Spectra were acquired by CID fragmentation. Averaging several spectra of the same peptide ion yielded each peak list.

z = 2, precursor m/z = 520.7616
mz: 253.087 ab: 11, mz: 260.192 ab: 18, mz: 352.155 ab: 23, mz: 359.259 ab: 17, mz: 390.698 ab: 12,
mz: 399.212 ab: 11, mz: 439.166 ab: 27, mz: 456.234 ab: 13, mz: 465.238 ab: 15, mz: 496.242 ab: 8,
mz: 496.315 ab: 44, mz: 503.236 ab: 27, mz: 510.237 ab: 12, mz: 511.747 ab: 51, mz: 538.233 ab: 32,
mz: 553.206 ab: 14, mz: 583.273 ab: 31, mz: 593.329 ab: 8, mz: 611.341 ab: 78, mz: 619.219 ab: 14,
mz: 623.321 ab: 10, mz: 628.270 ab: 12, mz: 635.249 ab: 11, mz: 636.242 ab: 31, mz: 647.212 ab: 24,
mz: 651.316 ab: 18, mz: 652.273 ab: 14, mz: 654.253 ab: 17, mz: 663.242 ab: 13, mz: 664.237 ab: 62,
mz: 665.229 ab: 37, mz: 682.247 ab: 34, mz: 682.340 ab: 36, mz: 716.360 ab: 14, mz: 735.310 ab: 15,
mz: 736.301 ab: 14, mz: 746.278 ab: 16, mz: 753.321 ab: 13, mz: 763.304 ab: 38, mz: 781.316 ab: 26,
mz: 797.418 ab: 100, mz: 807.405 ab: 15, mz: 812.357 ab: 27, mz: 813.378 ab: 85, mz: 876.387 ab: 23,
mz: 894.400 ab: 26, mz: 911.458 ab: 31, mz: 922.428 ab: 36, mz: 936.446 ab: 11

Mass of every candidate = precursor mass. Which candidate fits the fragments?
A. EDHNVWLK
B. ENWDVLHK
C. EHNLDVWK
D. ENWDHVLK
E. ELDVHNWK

Select D (ENWDHVLK). Matched fragment ions of the b and y series: 5 for A, 7 for B, 3 for C, 11 for D and 3 for E.

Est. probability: 0.99
Fragment annotation: 260.192 y2, 359.259 y3, 496.315 y4, 611.341 y5, 797.418 y6, 399.212 y6++, 911.458 y7, 456.234 y7++, 682.247 b5, 781.316 b6, 894.400 b7, 593.329 y5-H2O, 390.698 y6-NH3++, 664.237 b5-H2O, 763.304 b6-H2O, 876.387 b7-H2O, 654.253 a5, 753.321 a6, 511.747 precursor-H2O++, 253.087 DH internal, 352.155 DHV internal, 439.166 WDH internal, 465.238 DHVL internal, 538.233 WDHV internal, 553.206 NWDH internal